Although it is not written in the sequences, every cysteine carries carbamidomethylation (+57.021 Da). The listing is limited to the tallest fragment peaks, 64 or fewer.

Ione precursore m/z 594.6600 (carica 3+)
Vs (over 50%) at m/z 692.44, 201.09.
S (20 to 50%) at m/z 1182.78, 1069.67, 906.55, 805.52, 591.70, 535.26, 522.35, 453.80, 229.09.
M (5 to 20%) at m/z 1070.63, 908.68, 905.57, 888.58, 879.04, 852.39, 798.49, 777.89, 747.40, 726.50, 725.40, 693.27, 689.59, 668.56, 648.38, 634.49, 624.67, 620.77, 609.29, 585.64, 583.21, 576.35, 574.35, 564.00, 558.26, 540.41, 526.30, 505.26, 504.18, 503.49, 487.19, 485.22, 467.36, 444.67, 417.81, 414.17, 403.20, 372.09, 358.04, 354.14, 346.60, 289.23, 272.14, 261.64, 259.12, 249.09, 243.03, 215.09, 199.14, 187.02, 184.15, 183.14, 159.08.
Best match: DLEEILYTLGLHLSR[Label:13C(6)15N(4)] (very high, 99%)
Theoretical neutral mass: 1780.9599 Da
Precursor mass error: -1.0 ppm
Source protein: Cell division cycle and apoptosis regulator protein 1 (CCAR1, Q8IX12)
Taxon: Homo sapiens
Annotation: 272.14 y2, 522.35 y4, 261.64 y4²⁺, 692.44 y6, 805.52 y7, 403.20 y7²⁺, 906.55 y8, 453.80 y8²⁺, 1069.67 y9, 535.26 y9²⁺, 1182.78 y10, 591.70 y10²⁺, 648.38 y11²⁺, 777.89 y13²⁺, 229.09 b2, 358.04 b3, 487.19 b4, 574.35 b10²⁺, 505.26 y4-NH3, 888.58 y8-H2O, 526.30 y9-H2O²⁺, 201.09 a2, 693.27 y6 isotope, 1070.63 y9 isotope

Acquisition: The origin of the sample is Homo sapiens. Experimental condition: strain: HEK293 Flp-In T-REx; material: whole cell lysate; medium: SILAC DMEM high glucose with 10% dialyzed FBS; time: 72 h after siRNA transfection; silac mix: TRABD siRNA versus non-targeting siRNA. Digestion protease: trypsin. The peptide ions were fragmented by HCD; the mass spectrometer was Orbitrap Ascend. Low-resolution MS/MS; allow 0.5 m/z on fragment masses.